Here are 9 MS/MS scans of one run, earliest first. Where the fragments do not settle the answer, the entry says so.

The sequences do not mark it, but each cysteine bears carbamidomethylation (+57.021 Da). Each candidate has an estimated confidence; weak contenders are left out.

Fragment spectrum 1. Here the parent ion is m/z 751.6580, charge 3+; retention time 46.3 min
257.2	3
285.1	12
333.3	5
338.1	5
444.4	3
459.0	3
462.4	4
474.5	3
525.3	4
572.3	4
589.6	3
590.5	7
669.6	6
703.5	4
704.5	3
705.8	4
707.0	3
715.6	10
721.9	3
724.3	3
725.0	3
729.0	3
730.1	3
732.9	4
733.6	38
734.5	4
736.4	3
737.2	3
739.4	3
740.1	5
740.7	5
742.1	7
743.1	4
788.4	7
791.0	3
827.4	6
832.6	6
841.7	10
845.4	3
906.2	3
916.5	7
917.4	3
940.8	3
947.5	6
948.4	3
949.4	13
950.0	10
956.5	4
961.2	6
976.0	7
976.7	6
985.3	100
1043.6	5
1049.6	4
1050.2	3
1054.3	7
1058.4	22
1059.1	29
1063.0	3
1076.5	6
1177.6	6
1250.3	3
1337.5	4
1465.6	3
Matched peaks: a2 = 257.2 | b2 = 285.1 | y3 = 333.3 | b3-H2O = 338.1 | y4 = 462.4 | y5 = 590.5 | y11^2+ = 669.6 | y6 = 703.5 | y13^2+ = 733.6 | b7 = 788.4 | y14^2+ = 791.0 | b8-H2O = 827.4 | y15^2+ = 841.7 | b8 = 845.4 | y16^2+ = 906.2 | b9 = 916.5 | b9 iso1 = 917.4 | y8 = 947.5 | y8 iso1 = 948.4 | y17^2+ = 949.4 | b17^2+ = 961.2 | y18^2+ = 985.3 | y11 = 1337.5 | y13 = 1465.6
Putative peptide: HFASETDGACTEDEIKEGEK [very high, 99%]
Modified residues: only the fixed ones
Theoretical neutral mass: 2251.9539 Da
Bond coverage: 13 of 19
Measured neutral mass: 2251.952 Da

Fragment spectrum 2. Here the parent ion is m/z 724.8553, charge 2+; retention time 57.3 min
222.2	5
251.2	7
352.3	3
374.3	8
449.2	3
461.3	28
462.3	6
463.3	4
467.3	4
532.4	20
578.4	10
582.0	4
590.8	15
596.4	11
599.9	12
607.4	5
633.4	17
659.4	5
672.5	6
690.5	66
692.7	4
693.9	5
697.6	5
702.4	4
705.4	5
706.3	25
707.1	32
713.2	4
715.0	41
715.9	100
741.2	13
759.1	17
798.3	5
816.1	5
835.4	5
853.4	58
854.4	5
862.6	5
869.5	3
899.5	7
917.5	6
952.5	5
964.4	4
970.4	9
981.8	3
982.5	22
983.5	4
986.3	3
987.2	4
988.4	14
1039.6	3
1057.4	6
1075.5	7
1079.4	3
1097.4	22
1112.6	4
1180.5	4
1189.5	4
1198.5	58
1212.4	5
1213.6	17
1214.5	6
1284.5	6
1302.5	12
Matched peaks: -
Putative peptide: unknown
Measured neutral mass: 1447.696 Da

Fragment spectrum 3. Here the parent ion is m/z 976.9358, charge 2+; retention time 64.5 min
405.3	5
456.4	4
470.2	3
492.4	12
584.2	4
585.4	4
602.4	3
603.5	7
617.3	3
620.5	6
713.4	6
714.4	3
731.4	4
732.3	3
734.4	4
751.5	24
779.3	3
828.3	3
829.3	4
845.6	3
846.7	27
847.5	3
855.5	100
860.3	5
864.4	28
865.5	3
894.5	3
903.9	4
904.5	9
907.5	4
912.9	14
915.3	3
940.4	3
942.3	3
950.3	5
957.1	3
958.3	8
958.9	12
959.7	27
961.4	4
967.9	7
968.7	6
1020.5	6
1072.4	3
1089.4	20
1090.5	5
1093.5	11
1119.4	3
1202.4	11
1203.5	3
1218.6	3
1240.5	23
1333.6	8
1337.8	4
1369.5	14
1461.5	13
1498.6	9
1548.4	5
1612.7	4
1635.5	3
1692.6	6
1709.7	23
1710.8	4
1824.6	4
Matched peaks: y4 = 405.3 | y5 = 492.4 | b5 = 584.2 | y6 = 620.5 | b6 = 713.4 | b6 iso1 = 714.4 | y7-NH3 = 734.4 | y7 = 751.5 | y15^2+ = 855.5 | b7 = 860.3 | y8 = 864.4 | y8 iso1 = 865.5 | y16^2+ = 912.9 | y9-H2O = 961.4 | precursor-H2O^2+ = 967.9 | b9-NH3 = 1072.4 | b9 = 1089.4 | b9 iso1 = 1090.5 | y10 = 1093.5 | b10 = 1202.4 | b10 iso1 = 1203.5 | y11 = 1240.5 | b11 = 1333.6 | y12 = 1369.5 | b12 = 1461.5 | y13 = 1498.6 | b13 = 1548.4 | y14 = 1612.7 | y15 = 1709.7 | y15 iso1 = 1710.8 | y16 = 1824.6
Putative peptide: KDPNEEFNDIMQSSGNK [very high, 99%]
Modified residues: none
Theoretical neutral mass: 1951.8582 Da
Bond coverage: 12 of 16
Measured neutral mass: 1951.857 Da

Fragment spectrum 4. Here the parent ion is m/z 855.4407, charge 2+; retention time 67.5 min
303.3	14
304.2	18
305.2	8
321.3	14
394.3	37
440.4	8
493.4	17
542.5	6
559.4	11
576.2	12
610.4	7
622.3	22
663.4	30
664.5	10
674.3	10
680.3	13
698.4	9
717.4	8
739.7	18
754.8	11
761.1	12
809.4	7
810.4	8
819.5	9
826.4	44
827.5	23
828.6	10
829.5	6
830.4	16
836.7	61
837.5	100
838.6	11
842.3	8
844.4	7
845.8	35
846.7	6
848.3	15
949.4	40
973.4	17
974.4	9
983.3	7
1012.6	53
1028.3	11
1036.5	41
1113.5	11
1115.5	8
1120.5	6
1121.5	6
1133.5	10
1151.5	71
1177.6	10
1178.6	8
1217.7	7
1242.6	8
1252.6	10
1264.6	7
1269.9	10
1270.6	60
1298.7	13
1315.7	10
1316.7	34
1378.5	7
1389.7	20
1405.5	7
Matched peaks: -
Putative peptide: no reliable match
Measured neutral mass: 1708.867 Da

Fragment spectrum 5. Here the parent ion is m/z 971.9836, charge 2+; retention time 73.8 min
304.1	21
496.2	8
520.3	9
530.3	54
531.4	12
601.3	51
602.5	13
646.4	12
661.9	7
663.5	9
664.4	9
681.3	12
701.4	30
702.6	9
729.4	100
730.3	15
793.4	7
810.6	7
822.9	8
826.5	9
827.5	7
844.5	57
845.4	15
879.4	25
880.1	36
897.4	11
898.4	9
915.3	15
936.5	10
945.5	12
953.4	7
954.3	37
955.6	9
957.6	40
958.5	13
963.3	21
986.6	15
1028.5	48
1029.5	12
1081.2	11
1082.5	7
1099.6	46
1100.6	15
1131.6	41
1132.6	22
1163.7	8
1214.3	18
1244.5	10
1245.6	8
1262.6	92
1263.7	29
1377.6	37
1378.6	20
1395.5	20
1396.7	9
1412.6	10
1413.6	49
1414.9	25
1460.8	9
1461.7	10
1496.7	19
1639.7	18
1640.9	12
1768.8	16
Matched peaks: -
Putative peptide: no confident match
Measured neutral mass: 1941.953 Da

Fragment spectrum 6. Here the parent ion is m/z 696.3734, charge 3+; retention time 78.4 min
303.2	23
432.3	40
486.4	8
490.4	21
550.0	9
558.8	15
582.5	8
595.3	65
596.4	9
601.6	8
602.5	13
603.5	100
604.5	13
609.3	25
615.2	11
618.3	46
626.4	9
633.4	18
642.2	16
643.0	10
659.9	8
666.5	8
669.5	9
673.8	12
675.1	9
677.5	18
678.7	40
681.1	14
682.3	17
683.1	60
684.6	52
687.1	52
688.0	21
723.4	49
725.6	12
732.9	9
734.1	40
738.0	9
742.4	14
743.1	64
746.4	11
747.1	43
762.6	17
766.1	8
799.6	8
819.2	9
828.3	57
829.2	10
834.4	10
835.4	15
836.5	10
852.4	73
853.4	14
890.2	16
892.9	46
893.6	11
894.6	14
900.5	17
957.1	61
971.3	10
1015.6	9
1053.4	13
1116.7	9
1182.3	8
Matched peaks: -
Putative peptide: unidentified
Measured neutral mass: 2086.098 Da

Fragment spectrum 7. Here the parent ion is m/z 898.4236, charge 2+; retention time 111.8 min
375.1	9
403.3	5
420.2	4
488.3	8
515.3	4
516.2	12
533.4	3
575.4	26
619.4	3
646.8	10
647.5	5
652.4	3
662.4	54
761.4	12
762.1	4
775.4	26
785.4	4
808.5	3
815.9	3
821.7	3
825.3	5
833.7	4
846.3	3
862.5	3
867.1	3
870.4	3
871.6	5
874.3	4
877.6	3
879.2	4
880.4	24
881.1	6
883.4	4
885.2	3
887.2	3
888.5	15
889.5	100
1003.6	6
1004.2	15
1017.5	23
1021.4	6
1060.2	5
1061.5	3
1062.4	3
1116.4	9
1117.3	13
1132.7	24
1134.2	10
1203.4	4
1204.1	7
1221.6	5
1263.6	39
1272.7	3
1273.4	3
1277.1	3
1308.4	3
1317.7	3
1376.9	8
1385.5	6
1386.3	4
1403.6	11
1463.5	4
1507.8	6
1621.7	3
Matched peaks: y3 = 375.1 | b3-NH3 = 403.3 | b3 = 420.2 | y4 = 488.3 | b4-H2O = 515.3 | b4-NH3 = 516.2 | y5 = 575.4 | y6 = 662.4 | b6-H2O = 761.4 | y7 = 775.4 | y8-NH3 = 871.6 | a7 = 880.4 | y8 = 888.5 | precursor-H2O^2+ = 889.5 | b8-H2O = 1003.6 | y9 = 1017.5 | b8 = 1021.4 | b9-H2O = 1116.4 | y10 = 1132.7 | b10 = 1221.6 | y11 = 1263.6 | b11 = 1308.4 | y12 = 1376.9 | b12-H2O = 1403.6 | y13 = 1507.8 | b14 = 1621.7
Putative peptide: QCMIMDELLSSIAER [very high, 99%]
Modified residues: only the fixed ones
Theoretical neutral mass: 1794.8314 Da
Bond coverage: 12 of 14
Measured neutral mass: 1794.833 Da

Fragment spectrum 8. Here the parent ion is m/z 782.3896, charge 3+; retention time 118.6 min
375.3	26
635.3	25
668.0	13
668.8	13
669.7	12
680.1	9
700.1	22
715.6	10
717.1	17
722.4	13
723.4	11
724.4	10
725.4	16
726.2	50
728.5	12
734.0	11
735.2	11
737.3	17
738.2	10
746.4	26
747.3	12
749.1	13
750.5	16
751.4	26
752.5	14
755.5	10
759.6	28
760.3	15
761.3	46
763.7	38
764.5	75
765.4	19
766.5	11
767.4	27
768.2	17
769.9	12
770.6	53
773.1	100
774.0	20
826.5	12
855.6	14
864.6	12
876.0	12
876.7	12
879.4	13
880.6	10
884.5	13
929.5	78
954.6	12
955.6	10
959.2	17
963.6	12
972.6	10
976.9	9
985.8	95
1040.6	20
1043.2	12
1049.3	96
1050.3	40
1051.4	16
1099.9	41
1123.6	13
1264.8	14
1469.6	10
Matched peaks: y3 = 375.3 | y5 or b13^2+ = 635.3 | y12^2+ = 668.8 | y13^2+ = 734.0 | y6 = 763.7 | b9 = 879.4 | b18^2+ = 929.5 | b19^2+ = 985.8 | y20^2+ = 1043.2 | y21^2+ = 1099.9 | b15 = 1469.6
Putative peptide: FLGNSSAAMMDGSTVLQFLDIK [high, 90%]
Modified residues: none
Theoretical neutral mass: 2344.1443 Da
Bond coverage: 8 of 21
Measured neutral mass: 2344.147 Da

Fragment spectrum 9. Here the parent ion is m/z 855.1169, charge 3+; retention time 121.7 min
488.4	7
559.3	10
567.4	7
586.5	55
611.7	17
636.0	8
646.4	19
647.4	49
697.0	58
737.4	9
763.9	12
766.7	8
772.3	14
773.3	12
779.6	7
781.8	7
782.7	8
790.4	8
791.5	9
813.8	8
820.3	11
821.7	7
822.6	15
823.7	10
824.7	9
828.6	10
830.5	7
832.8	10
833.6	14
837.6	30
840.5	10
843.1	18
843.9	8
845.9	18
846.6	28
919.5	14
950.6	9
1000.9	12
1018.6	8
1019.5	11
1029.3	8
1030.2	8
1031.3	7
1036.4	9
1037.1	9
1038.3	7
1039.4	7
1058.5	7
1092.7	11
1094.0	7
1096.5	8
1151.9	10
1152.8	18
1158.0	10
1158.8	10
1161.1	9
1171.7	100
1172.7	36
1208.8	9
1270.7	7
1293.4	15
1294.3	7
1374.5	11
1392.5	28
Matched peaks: y5 = 559.3 | y11^2+ = 586.5 | b12^2+ = 611.7 | y12^2+ = 636.0 | y6 = 646.4 | b13^2+ = 647.4 | b14^2+ = 697.0 | y8-H2O = 828.6 | b8-H2O = 830.5 | y8 = 846.6 | b9 = 919.5 | b23^2+ = 1152.8 | y11 = 1171.7 | y11 iso1 = 1172.7 | y12 = 1270.7 | b14 = 1392.5
Putative peptide: LSSSLCTVATMAAVPLDSLSADILK [high, 90%]
Modified residues: only the fixed ones
Theoretical neutral mass: 2562.3285 Da
Bond coverage: 8 of 24
Measured neutral mass: 2562.329 Da

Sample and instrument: The material is from Saccharomyces cerevisiae. Recorded for this sample: material: daughter cells; treatment: alpha-factor synchronization; time: one cell cycle after G1 release; fraction: fraction 3. The proteins underwent trypsin digestion. MS/MS acquired on LTQ Orbitrap. Fragment m/z values are accurate only to about 0.5.